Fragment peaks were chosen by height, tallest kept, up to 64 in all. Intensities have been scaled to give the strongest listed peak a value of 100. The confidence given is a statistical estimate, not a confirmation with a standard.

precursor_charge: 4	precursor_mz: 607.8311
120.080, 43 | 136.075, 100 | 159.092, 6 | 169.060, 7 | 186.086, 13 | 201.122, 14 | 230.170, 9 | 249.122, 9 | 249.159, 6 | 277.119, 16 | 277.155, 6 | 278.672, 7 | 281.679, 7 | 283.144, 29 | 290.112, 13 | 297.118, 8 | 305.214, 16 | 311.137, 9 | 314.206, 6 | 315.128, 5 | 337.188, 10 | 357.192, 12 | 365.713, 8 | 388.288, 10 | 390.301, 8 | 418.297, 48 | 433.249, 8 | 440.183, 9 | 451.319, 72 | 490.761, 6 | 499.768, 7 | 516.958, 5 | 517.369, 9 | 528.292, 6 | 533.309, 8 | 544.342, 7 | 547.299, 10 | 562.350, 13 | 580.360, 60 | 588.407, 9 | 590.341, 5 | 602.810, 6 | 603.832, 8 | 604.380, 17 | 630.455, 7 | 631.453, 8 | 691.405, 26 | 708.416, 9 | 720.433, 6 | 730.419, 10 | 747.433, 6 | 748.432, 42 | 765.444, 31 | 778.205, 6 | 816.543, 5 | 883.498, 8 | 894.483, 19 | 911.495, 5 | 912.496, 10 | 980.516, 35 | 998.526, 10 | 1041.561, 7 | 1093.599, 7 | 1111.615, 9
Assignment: (+304.21)-LWSGYSLLYFEGQEK(+304.21)
How sure: high, 99%
Modified residues: a TMTpro tag on the N-terminus and a TMTpro tag on K15
Precursor mass error: -0.8 ppm
Backbone bonds with an ion: 14 of 14
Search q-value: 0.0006
Protein match: Collagen alpha-2(IV) chain (COL4A2, P08572)
Position in protein: 1511-1525
Measured neutral mass: 2427.295 Da
Labelled peaks: 136.075 = Imm-Y; 451.319 = y1; 580.360 = y2; 418.297 = b1; 120.080 = Imm-F; 748.432 = b4; 980.516 = b6-H2O; 765.444 = y4; 283.144 = internal YF-CO; 691.405 = b3; 894.483 = y5; 604.380 = b2; 277.119 = internal FE; 305.214 = tag ion; 201.122 = internal SL; 562.350 = y2-H2O; 186.086 = internal GQ; 998.526 = b6; 730.419 = b4-H2O; 1111.615 = b7; 249.122 = internal FE-CO; 440.183 = internal YFE; 311.137 = internal YF; 708.416 = y3; 297.118 = internal EGQ-H2O; 883.498 = a5; 390.301 = a1; 1041.561 = y6; 1093.599 = b7-H2O; 281.679 = y2-H2O(2+); 602.810 = y7(2+); 720.433 = a4; 277.155 = internal LY; 314.206 = internal SLL; 159.092 = Imm-W; 747.433 = y4-H2O; 249.159 = internal LY-CO; 911.495 = b5; 315.128 = internal EGQ

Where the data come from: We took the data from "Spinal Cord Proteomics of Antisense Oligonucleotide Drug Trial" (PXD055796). Origin (species): Homo sapiens. Recorded for this sample: run type: fraction series; material: spinal cord tissue; extract: high-pH reversed-phase peptide fraction; fraction: 25. Enzymatic digestion was performed using trypsin. Spectra were recorded on Orbitrap Astral using HCD fragmentation.